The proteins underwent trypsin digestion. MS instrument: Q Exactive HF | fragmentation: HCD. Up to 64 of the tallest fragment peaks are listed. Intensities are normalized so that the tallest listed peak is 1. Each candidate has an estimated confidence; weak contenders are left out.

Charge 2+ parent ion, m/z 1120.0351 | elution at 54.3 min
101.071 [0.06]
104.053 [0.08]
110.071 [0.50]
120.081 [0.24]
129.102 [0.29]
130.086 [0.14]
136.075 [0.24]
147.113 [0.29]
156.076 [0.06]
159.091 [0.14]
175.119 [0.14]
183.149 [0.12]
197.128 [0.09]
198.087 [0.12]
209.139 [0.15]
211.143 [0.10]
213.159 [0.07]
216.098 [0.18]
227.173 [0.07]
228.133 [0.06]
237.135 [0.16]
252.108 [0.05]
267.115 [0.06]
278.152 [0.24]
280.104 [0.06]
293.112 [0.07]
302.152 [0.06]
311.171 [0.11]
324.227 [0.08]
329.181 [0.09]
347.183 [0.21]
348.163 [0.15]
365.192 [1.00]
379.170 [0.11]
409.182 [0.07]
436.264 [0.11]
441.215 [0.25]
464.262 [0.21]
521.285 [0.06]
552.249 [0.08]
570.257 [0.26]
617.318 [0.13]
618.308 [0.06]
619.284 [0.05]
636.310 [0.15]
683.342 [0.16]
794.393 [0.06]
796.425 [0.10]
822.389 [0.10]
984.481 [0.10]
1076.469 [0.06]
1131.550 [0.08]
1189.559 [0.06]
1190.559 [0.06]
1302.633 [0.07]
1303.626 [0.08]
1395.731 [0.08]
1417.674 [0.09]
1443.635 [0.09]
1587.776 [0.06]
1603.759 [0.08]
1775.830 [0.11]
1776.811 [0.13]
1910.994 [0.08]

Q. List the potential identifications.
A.
  LNHVGDWGTQFGMLIEYMK, probability 0.99

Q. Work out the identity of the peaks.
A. b3 365.192 | imm H 110.071 | y1 147.113 | y1-18 129.102 | y4 570.257 | y3 441.215 | imm Y 136.075 | imm F 120.081 | y2 278.152 | b3-18 347.183 | b4 464.262 | y5 683.342 | internal HV 237.135 | internal HV-28 209.139 | b6 636.310 | b3-17 348.163 | y1-17 130.086 | imm W 159.091 | y15 1775.830 | a4 436.264 | y6 796.425 | y8 984.481 | b7 822.389 | y12 1417.674 | b13 1443.635 | imm M 104.053 | y4-18 552.249 | y9 1131.550 | y13 1603.759 | internal EY 293.112 | internal HVGD 409.182 | internal LI 227.173 | b5 521.285 | b6-18 618.308 | a7 794.393 | internal GML 302.152 | b2 228.133 | imm Q 101.071 | internal NH 252.108 | b6-17 619.284

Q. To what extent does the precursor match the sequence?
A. That is an error of -2.0 ppm, since the calculated m/z is 1120.0374.

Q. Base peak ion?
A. Peak m/z 365.192 -> b3: the first 3 residues (LNH), charge 1+.

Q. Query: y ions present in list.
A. y1, y2, y3, y4, y5, y6, y8, y9, y12, y13 and y15.

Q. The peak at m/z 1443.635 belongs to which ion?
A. For m/z 1443.635, the assignment is b13: the first 13 residues (LNHVGDWGTQFGM), charge 1+.